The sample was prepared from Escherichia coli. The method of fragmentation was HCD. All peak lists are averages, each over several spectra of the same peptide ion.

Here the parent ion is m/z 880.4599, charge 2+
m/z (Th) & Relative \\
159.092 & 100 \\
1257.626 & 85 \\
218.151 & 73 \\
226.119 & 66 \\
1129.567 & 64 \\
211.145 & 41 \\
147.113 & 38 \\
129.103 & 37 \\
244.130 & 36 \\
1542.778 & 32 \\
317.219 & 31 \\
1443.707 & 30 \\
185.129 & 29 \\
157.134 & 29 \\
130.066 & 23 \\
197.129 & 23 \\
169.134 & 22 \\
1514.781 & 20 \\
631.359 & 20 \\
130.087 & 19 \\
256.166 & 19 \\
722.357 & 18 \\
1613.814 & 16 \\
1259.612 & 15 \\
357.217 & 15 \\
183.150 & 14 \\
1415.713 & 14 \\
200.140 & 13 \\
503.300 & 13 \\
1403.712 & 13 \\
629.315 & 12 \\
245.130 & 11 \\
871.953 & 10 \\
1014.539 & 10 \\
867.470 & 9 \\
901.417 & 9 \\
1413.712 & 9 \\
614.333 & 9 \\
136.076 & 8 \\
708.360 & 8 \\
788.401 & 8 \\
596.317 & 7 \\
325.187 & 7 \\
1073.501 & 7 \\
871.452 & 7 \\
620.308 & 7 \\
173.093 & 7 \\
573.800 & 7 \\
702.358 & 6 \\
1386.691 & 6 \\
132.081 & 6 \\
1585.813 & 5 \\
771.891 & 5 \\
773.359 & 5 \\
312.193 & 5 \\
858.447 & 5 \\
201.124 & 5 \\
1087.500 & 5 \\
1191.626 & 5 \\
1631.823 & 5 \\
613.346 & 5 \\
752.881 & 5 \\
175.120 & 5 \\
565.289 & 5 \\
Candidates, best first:
1. AIATPDRAAFDQWVAK [very strong]
PTMs: none | Monoisotopic mass: 1758.9053 Da | Protein: Cytochrome bo(3) ubiquinol oxidase subunit 2 (cyoA, P0ABJ1) | Protein's organism: Escherichia coli
Identified fragments: y1-H2O at 129.103 | y1-NH3 at 130.087 | y1 at 147.113 | a2 at 157.134 | imm. W at 159.092 | internal AT at 173.093 | b2 at 185.129 | y2-H2O at 200.140 | y2-NH3 at 201.124 | y2 at 218.151 | b3 at 256.166 | y3 at 317.219 | b4 at 357.217 | y4 at 503.300 | b11++ at 565.289 | y10++ at 596.317 | y5-NH3 at 614.333 | b12-H2O++ at 620.308 | b12++ at 629.315 | y5 at 631.359 | y12++ at 702.358 | b13++ at 722.357 | y13++ at 752.881 | b14++ at 771.891 | y14++ at 788.401 | b9 at 867.470 | precursor-H2O++ at 871.452 | precursor-NH3++ at 871.953 | b10 at 1014.539 | b11 at 1129.567 | y10 at 1191.626 | b12 at 1257.626 | y12-NH3 at 1386.691 | y12 at 1403.712 | a13 at 1415.713 | b13 at 1443.707 | a14 at 1514.781 | b14 at 1542.778 | a15 at 1585.813 | b15 at 1613.814